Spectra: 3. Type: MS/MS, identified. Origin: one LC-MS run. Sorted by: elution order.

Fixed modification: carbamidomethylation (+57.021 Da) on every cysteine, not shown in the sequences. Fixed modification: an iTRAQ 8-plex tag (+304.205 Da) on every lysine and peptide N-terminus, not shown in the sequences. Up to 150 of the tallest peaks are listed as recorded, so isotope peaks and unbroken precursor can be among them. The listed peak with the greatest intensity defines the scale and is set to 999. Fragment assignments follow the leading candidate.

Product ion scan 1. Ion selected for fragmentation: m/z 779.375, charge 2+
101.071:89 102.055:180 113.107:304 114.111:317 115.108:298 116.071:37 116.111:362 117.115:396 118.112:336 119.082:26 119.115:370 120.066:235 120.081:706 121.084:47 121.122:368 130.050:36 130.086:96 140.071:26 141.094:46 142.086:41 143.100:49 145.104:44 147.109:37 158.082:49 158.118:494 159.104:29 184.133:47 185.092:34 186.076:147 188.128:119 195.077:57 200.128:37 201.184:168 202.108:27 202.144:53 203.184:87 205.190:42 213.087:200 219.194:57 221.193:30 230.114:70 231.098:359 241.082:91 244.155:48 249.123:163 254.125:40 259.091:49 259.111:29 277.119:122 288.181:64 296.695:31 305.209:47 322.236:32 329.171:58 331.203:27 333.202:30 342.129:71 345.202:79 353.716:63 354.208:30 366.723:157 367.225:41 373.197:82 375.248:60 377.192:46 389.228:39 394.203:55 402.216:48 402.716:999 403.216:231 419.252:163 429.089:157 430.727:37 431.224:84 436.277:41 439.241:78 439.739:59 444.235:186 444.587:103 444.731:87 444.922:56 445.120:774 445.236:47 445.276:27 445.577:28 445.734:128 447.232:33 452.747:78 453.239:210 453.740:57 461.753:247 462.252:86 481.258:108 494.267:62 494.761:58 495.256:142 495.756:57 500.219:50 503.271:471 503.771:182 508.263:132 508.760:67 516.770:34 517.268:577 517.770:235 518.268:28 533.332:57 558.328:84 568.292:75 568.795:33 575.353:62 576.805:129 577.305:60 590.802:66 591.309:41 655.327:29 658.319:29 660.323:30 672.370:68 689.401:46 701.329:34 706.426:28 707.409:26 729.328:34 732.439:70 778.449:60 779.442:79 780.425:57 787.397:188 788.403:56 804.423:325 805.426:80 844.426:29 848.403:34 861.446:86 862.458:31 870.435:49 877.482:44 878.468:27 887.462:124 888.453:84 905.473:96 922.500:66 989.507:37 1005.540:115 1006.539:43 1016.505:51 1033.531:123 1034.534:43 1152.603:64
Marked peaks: [(419.252, "b1 +N"), (575.353, "b2 +R"), (689.401, "b3 +N"), (804.423, "b4 +D"), (905.473, "b5 +T"), (453.239, "b5(2+)"), (1033.531, "b6 +Q"), (517.268, "b6(2+)"), (590.802, "b7(2+) +F"), (655.327, "b8(2+) +E"), (102.055, "y1-H2O"), (231.098, "y2-H2O"), (558.328, "b2-NH3"), (672.370, "b3-NH3"), (787.397, "b4-NH3"), (887.462, "b5-H2O"), (888.453, "b5-NH3"), (444.235, "b5-H2O(2+)"), (1016.505, "b6-NH3"), (508.263, "b6-H2O(2+)"), (877.482, "a5"), (1005.540, "a6"), (101.071, "imm(Q)"), (305.209, "intact tag"), (113.107, "reporter ion"), (114.111, "reporter ion"), (115.108, "reporter ion"), (116.111, "reporter ion"), (117.115, "reporter ion"), (118.112, "reporter ion"), (119.115, "reporter ion"), (121.122, "reporter ion"), (444.731, "b5-H2O(2+) 13C"), (445.236, "b5-H2O(2+) 13C2"), (453.740, "b5(2+) 13C"), (508.760, "b6-H2O(2+) 13C"), (517.770, "b6(2+) 13C"), (518.268, "b6(2+) 13C2"), (591.309, "b7(2+) 13C"), (788.403, "b4-NH3 13C"), (805.426, "b4 13C"), (1006.539, "a6 13C"), (1034.534, "b6 13C")]
Best candidate: NRNDTQFEET, very strong
Bonds covered: 8 of 9; Source protein: CD274 molecule (Cd274, A0ABK0LPZ6); Location: 299-308; Stretches of unproven order: E9-T10

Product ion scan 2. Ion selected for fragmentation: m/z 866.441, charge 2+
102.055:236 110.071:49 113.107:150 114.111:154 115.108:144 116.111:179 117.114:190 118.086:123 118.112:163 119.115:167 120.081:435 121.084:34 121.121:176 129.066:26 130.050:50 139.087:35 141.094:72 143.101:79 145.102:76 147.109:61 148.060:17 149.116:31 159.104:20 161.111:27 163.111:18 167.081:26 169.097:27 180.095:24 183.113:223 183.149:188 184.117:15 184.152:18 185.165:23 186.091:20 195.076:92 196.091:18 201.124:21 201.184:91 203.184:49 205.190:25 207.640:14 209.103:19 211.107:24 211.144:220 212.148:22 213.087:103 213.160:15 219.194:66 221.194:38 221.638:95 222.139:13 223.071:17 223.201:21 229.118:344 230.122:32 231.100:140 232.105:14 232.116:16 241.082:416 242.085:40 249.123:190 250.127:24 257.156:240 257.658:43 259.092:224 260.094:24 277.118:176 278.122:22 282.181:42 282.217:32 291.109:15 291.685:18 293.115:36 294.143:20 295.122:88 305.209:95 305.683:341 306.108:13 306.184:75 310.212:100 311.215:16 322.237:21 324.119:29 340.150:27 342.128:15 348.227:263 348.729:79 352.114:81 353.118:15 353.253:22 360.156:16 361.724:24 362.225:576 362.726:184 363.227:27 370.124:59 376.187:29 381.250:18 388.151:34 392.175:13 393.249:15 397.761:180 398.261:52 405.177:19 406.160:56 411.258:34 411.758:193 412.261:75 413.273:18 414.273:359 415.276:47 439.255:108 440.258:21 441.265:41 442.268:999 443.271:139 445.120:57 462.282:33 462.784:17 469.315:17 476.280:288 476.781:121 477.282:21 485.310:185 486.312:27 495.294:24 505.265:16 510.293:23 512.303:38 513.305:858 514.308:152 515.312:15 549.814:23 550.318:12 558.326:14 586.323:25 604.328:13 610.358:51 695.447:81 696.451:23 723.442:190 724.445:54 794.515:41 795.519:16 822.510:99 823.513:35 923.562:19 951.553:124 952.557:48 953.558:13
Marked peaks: [(442.268, "b1 +H"), (513.305, "b2 +A"), (610.358, "b3 +P"), (723.442, "b4 +L"), (822.510, "b5 +V"), (951.553, "b6 +E"), (476.280, "b6(2+)"), (549.814, "b7(2+) +F"), (229.118, "y2-H2O"), (495.294, "b2-H2O"), (414.273, "a1"), (485.310, "a2"), (695.447, "a4"), (794.515, "a5"), (923.562, "a6"), (282.181, "int. APL"), (310.212, "int. PLV"), (376.187, "int. VEF"), (381.250, "int. APLV"), (388.151, "int. EFE-H2O"), (406.160, "int. EFE"), (439.255, "int. PLVE"), (586.323, "int. PLVEF"), (102.055, "imm(E)"), (110.071, "imm(H)"), (305.209, "intact tag"), (113.107, "reporter ion"), (114.111, "reporter ion"), (115.108, "reporter ion"), (116.111, "reporter ion"), (117.114, "reporter ion"), (118.112, "reporter ion"), (119.115, "reporter ion"), (121.121, "reporter ion"), (230.122, "y2-H2O 13C"), (311.215, "int. PLV 13C"), (415.276, "a1 13C"), (440.258, "int. PLVE 13C"), (443.271, "b1 13C"), (476.781, "b6(2+) 13C"), (477.282, "b6(2+) 13C2"), (486.312, "a2 13C"), (514.308, "b2 13C"), (515.312, "b2 13C2"), (550.318, "b7(2+) 13C"), (696.451, "a4 13C"), (724.445, "b4 13C"), (795.519, "a5 13C"), (823.513, "b5 13C"), (952.557, "b6 13C"), (953.558, "b6 13C2")]
Best candidate: HAPLVEFEEEEV, very strong
Bonds covered: 7 of 11; Source protein: Methylcrotonoyl-CoA carboxylase subunit alpha, mitochondrial (Mccc1, Q5I0C3); Location: 704-715; Stretches of unproven order: E8-V12

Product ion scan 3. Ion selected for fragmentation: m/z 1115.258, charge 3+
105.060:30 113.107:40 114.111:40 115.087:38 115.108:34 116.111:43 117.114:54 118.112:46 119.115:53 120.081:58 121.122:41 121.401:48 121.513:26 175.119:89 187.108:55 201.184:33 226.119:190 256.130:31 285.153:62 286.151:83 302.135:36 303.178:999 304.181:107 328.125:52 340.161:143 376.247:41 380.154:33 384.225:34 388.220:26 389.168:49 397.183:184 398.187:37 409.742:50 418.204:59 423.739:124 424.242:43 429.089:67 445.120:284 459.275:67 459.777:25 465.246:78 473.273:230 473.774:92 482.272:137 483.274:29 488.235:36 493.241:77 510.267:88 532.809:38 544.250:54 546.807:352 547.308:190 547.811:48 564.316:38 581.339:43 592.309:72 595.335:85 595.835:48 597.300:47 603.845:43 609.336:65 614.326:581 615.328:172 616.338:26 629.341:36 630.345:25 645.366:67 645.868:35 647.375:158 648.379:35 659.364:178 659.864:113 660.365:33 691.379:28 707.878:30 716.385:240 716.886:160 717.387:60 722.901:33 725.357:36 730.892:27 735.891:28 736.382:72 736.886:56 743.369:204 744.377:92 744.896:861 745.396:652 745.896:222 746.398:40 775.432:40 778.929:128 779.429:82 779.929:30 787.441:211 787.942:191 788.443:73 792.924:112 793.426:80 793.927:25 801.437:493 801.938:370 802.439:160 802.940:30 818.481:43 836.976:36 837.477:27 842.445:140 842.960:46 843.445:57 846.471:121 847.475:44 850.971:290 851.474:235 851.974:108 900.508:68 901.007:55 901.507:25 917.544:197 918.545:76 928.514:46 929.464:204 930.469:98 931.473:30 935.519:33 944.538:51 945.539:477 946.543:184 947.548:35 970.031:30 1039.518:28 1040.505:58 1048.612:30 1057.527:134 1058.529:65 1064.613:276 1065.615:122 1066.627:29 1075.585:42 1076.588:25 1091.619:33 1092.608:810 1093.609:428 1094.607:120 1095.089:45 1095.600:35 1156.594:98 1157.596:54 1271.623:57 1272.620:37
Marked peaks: [(175.119, "y1 +R"), (303.178, "y2 +Q"), (418.204, "y3 +D"), (614.326, "y5 +PV"), (743.369, "y6 +E"), (842.445, "y7 +V"), (929.464, "y8 +S"), (1057.527, "y9 +Q"), (1156.594, "y10 +V"), (1271.623, "y11 +D"), (376.247, "b1 +A"), (647.375, "b3 +RD"), (775.432, "b4 +Q"), (388.220, "b4(2+)"), (846.471, "b5 +A"), (423.739, "b5(2+)"), (945.539, "b6 +V"), (473.273, "b6(2+)"), (1092.608, "b7 +F"), (546.807, "b7(2+)"), (595.335, "b8(2+) +P"), (659.364, "b9(2+) +Q"), (716.385, "b10(2+) +N"), (744.896, "b11(2+) +G"), (801.437, "b12(2+) +L"), (850.971, "b13(2+) +V"), (900.508, "b14(2+) +V"), (286.151, "y2-NH3"), (597.300, "y5-NH3"), (725.357, "y6-H2O"), (1039.518, "y9-H2O"), (1040.505, "y9-NH3"), (1075.585, "b7-NH3"), (707.878, "b10-NH3(2+)"), (735.891, "b11-H2O(2+)"), (736.382, "b11-NH3(2+)"), (792.924, "b12-NH3(2+)"), (935.519, "b15-NH3(2+)"), (818.481, "a5"), (917.544, "a6"), (1064.613, "a7"), (187.108, "int. VS"), (226.119, "int. PQ"), (285.153, "int. NGL"), (302.135, "int. SVD"), (340.161, "int. PQN"), (384.225, "int. NGLV"), (389.168, "int. SSVD"), (397.183, "int. PQNG"), (510.267, "int. PQNGL"), (609.336, "int. PQNGLV"), (113.107, "reporter ion"), (114.111, "reporter ion"), (115.108, "reporter ion"), (116.111, "reporter ion"), (117.114, "reporter ion"), (118.112, "reporter ion"), (119.115, "reporter ion"), (121.122, "reporter ion"), (304.181, "y2 13C"), (398.187, "int. PQNG 13C"), (424.242, "b5(2+) 13C"), (473.774, "b6(2+) 13C"), (547.308, "b7(2+) 13C"), (547.811, "b7(2+) 13C2"), (595.835, "b8(2+) 13C"), (615.328, "y5 13C"), (616.338, "y5 13C2"), (648.379, "b3 13C"), (659.864, "b9(2+) 13C"), (660.365, "b9(2+) 13C2"), (716.886, "b10(2+) 13C"), (717.387, "b10(2+) 13C2"), (736.886, "b11-NH3(2+) 13C"), (744.377, "y6 13C"), (745.396, "b11(2+) 13C"), (745.896, "b11(2+) 13C2"), (746.398, "b11(2+) 13C3"), (793.426, "b12-NH3(2+) 13C"), (793.927, "b12-NH3(2+) 13C2"), (801.938, "b12(2+) 13C"), (802.439, "b12(2+) 13C2"), (802.940, "b12(2+) 13C3"), (843.445, "y7 13C"), (847.475, "b5 13C"), (851.474, "b13(2+) 13C"), (851.974, "b13(2+) 13C2"), (901.007, "b14(2+) 13C"), (901.507, "b14(2+) 13C2"), (918.545, "a6 13C"), (930.469, "y8 13C"), (931.473, "y8 13C2"), (946.543, "b6 13C"), (947.548, "b6 13C2"), (1058.529, "y9 13C"), (1065.615, "a7 13C"), (1066.627, "a7 13C2"), (1076.588, "b7-NH3 13C"), (1093.609, "b7 13C"), (1094.607, "b7 13C2"), (1095.600, "b7 13C3"), (1157.596, "y10 13C"), (1272.620, "y11 13C")]
Best candidate: ARDQAVFPQNGLVVSSVDVQSVEPVDQR, very strong
Bonds covered: 23 of 27; Source protein: Major vault protein (Mvp, Q62667); Location: 622-649; Stretches of unproven order: R2-D3, S15-V17, P24-V25

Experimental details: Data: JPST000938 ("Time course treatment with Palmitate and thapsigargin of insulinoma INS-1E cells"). The biological source of the sample is Rattus rattus. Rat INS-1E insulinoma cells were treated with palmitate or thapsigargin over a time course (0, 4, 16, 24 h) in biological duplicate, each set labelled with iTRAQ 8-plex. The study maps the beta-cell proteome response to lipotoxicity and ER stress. Experimental condition: material: INS-1E insulinoma cells; strain: INS-1E. The proteins underwent trypsin digestion. Run on LTQ Orbitrap Velos, fragmented with HCD.